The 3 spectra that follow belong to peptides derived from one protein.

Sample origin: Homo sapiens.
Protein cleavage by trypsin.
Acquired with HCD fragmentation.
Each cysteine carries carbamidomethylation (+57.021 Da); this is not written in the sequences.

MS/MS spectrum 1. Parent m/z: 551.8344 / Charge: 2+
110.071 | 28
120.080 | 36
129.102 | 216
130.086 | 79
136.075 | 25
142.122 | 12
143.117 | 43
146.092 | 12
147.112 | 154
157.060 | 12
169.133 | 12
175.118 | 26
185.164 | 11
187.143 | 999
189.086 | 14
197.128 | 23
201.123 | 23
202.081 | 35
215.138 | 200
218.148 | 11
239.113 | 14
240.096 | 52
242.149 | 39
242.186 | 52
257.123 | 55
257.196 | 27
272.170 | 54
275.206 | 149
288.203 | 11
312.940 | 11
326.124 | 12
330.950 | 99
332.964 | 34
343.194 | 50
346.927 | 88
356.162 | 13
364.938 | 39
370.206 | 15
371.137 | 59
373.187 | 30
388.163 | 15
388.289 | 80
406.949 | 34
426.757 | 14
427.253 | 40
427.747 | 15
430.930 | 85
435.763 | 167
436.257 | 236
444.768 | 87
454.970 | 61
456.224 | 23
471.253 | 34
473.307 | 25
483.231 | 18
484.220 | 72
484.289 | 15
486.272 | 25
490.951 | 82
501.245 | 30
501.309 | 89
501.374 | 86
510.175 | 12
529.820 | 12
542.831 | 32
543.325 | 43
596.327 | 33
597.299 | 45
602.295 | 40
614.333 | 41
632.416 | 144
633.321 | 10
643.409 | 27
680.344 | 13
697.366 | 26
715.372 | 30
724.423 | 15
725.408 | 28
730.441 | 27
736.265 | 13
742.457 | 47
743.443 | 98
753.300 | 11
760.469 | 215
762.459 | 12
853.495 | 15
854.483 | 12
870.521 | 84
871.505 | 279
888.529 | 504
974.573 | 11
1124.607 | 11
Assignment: TLQQMLLKK
Estimated confidence: 0.99
Other contenders: none close
What each peak is: 129.102 (y1-H2O), 130.086 (y1-NH3), 147.112 (y1), 187.143 (a2), 197.128 (b2-H2O), 215.138 (b2), 242.149 (internal LQ), 242.186 (internal LK), 257.123 (internal QQ), 257.196 (y2-H2O), 275.206 (y2), 343.194 (b3), 370.206 (internal LQQ), 373.187 (internal QML), 388.163 (internal QQM), 388.289 (y3), 436.257 (y7-NH3^2), 444.768 (y7^2), 471.253 (b4), 486.272 (internal QMLL), 501.245 (internal LQQM), 501.309 (y8^2), 501.374 (y4), 542.831 (precursor-H2O^2), 543.325 (precursor-NH3^2), 602.295 (b5), 632.416 (y5), 697.366 (b6-H2O), 715.372 (b6), 743.443 (y6-NH3), 760.469 (y6), 871.505 (y7-NH3), 888.529 (y7)

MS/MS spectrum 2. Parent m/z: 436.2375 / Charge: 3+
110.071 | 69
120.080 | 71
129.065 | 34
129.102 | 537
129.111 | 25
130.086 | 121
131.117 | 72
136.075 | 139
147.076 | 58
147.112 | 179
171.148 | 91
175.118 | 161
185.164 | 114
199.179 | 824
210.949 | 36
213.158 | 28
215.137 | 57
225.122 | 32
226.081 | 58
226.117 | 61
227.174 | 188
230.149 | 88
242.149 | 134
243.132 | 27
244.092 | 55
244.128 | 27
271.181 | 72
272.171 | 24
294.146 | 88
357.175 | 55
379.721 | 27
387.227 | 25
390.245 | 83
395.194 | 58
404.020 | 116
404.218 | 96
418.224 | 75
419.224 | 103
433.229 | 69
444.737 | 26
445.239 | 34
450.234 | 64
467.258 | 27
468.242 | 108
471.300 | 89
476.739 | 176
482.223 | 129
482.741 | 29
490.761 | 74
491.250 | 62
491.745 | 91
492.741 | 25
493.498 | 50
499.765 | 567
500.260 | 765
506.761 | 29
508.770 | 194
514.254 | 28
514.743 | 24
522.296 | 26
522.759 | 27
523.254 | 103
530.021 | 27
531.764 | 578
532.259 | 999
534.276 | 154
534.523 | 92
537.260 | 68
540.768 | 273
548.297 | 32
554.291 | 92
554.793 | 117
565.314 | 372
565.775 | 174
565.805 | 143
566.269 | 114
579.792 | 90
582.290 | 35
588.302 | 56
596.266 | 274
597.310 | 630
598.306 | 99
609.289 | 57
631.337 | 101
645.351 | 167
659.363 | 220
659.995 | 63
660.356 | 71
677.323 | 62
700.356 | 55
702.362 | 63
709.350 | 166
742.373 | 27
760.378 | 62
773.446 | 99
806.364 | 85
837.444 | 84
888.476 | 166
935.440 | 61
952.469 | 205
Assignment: ILQDKLNSTM(ox)K
Estimated confidence: 0.99
Other contenders: none close
What each peak is: 129.102 (y1-H2O), 130.086 (y1-NH3), 147.112 (y1), 199.179 (a2), 227.174 (b2), 230.149 (y2-CH4SO), 294.146 (y2), 357.175 (internal LQD), 387.227 (y7-CH4SO^2), 395.194 (y3), 418.224 (y4-CH4SO), 419.224 (y7^2), 444.737 (y8-CH4SO^2), 476.739 (y8^2), 482.223 (y4), 508.770 (y9-CH4SO^2), 531.764 (y9-H2O^2), 532.259 (y9-NH3^2), 540.768 (y9^2), 565.314 (y10-CH4SO^2), 588.302 (y10-H2O^2), 596.266 (y5), 597.310 (y10^2), 645.351 (y6-CH4SO), 709.350 (y6), 773.446 (y7-CH4SO), 837.444 (y7), 888.476 (y8-CH4SO), 935.440 (y8-NH3), 952.469 (y8)

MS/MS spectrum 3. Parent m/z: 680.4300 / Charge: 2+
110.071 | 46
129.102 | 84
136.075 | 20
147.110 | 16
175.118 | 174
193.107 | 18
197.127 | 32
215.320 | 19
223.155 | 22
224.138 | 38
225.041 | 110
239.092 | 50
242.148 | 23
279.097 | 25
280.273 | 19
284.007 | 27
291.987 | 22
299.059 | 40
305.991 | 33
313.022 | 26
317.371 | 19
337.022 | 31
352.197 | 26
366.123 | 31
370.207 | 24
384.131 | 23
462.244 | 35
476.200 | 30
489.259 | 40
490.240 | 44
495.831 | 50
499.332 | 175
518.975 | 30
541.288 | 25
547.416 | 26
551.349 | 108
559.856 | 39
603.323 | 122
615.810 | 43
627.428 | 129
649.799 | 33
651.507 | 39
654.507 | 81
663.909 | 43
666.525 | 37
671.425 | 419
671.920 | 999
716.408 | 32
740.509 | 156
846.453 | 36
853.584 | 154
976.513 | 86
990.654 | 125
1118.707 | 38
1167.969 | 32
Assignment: QLQHLLKPVKR
Estimated confidence: 0.99
Other contenders: none close
What each peak is: 110.071 (imm. H), 175.118 (y1), 197.127 (internal PV), 224.138 (b2-H2O), 242.148 (b2), 352.197 (b3-H2O), 370.207 (b3), 489.259 (b4-H2O), 490.240 (b4-NH3), 495.831 (y8^2), 499.332 (y4), 551.349 (y9-NH3^2), 559.856 (y9^2), 603.323 (b5-NH3), 627.428 (y5), 671.425 (precursor-H2O^2), 671.920 (precursor-NH3^2), 716.408 (b6-NH3), 740.509 (y6), 853.584 (y7), 990.654 (y8), 1118.707 (y9)

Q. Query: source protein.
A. Inositol 1,4,5-trisphosphate-gated calcium channel ITPR3 (ITPR3, Q14573).